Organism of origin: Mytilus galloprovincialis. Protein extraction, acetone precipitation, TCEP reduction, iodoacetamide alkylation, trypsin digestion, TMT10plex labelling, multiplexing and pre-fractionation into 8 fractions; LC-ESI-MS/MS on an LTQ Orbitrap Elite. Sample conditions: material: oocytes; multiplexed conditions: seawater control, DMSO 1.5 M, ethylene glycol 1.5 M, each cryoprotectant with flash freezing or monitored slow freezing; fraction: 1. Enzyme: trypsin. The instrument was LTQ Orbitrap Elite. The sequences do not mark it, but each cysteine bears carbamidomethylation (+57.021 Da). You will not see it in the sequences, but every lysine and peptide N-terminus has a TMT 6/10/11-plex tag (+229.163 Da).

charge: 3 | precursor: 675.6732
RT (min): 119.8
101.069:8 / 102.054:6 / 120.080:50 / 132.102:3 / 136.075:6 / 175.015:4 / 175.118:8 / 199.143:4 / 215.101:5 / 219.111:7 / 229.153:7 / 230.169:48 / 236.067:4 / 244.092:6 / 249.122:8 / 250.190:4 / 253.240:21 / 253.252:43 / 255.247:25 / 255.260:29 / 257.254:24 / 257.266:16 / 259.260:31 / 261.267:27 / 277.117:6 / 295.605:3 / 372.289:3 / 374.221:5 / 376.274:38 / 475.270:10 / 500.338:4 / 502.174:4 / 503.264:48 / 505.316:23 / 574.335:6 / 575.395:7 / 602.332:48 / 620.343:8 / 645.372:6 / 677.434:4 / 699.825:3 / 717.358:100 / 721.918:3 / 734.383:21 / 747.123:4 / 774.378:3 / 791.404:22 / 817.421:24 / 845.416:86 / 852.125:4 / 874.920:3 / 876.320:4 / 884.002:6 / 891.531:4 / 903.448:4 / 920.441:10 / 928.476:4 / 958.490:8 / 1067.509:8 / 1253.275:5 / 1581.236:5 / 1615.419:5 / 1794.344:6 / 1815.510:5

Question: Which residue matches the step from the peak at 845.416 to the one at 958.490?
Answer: The gap comes to 113.074. The residue that fits is leucine or isoleucine (L/I), residue mass 113.084.

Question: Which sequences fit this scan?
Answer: GSEVDQIFEGNDEK (0.99)

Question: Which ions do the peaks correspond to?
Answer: imm(Q) 101.069; imm(E) 102.054; imm(F) 120.080; int(VD) 215.101; cleaved tag 230.169; int(DQ) 244.092; int(FE-CO) 249.122; int(FE) 277.117; b(2) 374.221; y(1) 376.274; a(3) 475.270; b(3) 503.264; y(2) 505.316; a(4) 574.335; b(4) 602.332; y(3) 620.343; b(5) 717.358; y(4) 734.383; y(5)-NH3 774.378; y(5) 791.404; a(6) 817.421; b(6) 845.416; y(6) 920.441; b(7) 958.490; y(7) 1067.509